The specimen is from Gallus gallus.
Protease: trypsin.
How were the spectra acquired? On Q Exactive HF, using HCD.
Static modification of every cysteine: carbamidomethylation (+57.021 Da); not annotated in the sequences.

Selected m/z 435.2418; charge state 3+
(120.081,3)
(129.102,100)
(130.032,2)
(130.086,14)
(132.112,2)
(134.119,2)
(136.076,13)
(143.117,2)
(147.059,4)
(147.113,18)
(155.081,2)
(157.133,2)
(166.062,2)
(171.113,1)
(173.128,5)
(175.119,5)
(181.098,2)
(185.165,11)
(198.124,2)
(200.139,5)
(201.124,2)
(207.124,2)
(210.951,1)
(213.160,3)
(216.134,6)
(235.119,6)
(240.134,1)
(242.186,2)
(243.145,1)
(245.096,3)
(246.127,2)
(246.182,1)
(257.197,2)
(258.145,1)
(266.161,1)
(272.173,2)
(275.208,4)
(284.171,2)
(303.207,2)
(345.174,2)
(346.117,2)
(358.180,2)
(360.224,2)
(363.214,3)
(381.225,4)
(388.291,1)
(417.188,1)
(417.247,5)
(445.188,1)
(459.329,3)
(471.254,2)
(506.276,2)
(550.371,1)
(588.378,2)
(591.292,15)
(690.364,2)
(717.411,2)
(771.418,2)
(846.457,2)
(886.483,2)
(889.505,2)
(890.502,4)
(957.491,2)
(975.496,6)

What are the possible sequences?
LSKEEEEALKK (confidence 0.99)

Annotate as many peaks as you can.
129.102 y1-H2O, 147.113 y1, 130.086 y1-NH3, 975.496 y8, 173.128 a2, 275.208 y2, 459.329 y4, 846.457 y7, 257.197 y2-H2O, 717.411 y6, 957.491 y8-H2O, 201.124 b2, 388.291 y3

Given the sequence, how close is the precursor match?
The m/z should be 435.2416 in theory, so the error is +0.4 ppm.

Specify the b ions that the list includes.
b2.